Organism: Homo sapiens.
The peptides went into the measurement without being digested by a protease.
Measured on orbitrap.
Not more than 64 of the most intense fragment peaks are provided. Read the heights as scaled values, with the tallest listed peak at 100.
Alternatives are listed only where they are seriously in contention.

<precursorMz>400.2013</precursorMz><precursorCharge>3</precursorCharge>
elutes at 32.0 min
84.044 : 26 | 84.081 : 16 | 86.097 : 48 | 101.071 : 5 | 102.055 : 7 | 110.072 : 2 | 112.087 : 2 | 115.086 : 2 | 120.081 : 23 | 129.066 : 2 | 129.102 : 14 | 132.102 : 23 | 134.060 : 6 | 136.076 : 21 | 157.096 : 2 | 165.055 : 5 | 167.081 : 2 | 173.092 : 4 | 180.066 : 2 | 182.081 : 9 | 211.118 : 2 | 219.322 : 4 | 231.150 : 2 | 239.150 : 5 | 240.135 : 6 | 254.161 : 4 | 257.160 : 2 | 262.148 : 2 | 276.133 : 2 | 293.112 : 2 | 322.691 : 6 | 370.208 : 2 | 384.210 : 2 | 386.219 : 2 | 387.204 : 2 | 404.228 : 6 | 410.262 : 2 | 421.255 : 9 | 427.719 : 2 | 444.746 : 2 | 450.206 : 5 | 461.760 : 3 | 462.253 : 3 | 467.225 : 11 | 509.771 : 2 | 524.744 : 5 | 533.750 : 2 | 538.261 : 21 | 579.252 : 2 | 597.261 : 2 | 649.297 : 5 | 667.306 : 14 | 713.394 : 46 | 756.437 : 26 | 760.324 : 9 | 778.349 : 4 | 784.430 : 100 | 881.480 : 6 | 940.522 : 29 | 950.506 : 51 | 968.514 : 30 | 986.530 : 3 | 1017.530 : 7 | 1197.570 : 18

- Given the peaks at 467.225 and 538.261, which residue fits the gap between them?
  The spacing comes out at 71.036. That corresponds to alanine (A), residue mass 71.037.

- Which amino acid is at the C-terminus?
  Tyrosine [Y].

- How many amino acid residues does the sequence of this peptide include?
  Length: 9 residues.

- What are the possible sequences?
  KQFQEAREY
Probability correct: 99%

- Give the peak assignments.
  182.081 → y1
467.225 → y3
538.261 → y4
667.306 → y5
257.160 → b2
404.228 → b3
444.746 → b7²⁺
1017.530 → b8
293.112 → y2-H2O
450.206 → y3-NH3
649.297 → y5-H2O
778.349 → y6-NH3
239.150 → b2-H2O
240.135 → b2-NH3
120.081 → b2-H2O²⁺
386.219 → b3-H2O
387.204 → b3-NH3
84.044 → E-H2O immonium
84.081 → K-NH3 immonium
101.071 → Q immonium
102.055 → E immonium
112.087 → R-NH3 immonium
136.076 → Y immonium

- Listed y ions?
  y1, y3, y4 and y5.

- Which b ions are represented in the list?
  b2, b3, b7 and b8.

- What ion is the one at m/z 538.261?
  Identity of m/z 538.261: y4 - the last 4 residues (AREY), charge 1+.